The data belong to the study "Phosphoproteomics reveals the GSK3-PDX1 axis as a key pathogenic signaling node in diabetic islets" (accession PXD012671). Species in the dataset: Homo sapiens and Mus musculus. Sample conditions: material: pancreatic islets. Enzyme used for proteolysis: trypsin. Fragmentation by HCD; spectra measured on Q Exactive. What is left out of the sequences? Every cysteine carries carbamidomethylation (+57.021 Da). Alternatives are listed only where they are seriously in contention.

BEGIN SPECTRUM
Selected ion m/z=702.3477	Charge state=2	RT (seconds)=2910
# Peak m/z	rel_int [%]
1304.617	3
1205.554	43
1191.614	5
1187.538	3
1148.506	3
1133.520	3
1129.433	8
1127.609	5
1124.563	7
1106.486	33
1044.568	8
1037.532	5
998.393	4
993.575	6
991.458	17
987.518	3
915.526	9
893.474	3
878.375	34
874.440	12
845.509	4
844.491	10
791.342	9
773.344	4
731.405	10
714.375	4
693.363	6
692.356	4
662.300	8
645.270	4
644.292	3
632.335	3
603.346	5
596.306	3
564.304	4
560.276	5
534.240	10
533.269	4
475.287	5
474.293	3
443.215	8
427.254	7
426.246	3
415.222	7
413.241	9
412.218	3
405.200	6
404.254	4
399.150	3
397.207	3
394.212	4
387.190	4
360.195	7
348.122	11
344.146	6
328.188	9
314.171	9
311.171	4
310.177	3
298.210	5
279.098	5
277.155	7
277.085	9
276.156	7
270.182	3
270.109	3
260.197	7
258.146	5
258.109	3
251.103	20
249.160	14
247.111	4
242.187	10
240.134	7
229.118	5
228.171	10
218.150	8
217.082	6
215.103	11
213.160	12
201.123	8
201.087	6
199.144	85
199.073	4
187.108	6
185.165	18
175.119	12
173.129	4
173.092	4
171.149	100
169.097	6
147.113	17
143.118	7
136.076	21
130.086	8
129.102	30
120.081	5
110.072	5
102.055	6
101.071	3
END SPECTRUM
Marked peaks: a2 (171.15); b2 (199.14); y10 (1205.55); y7 (878.38); y9 (1106.49); y1-H2O (129.10); y8 (991.46); y1 (147.11); VD internal (215.10); y4 (534.24); VDL internal (328.19); VVD internal (314.17); y6 (791.34); b4 (413.24); y5 (662.30); y1-NH3 (130.09); LS internal (201.12); y2 (276.16); VDLS internal (415.22); VVDL internal (427.25); VD-CO internal (187.11); SE internal (217.08); y3 (405.20); Imm-E (102.06); y2-H2O (258.15); DL internal (229.12); b3 (298.21); y5-NH3 (645.27); SE-H2O internal (199.07); LS-CO internal (173.13); y3-H2O (387.19); y10-H2O (1187.54); Imm-Q (101.07); EQ internal (258.11); y5-H2O (644.29); y11 (1304.62)
Matches:
* VVVDLSEQEEEK, probability 99%
Modified residues: none | Share of listed intensity explained: 56% | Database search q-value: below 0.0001 | Source protein: tRNA (guanine(26)-N(2))-dimethyltransferase (TRMT1, Q9NXH9) | Order not shown by the fragments: none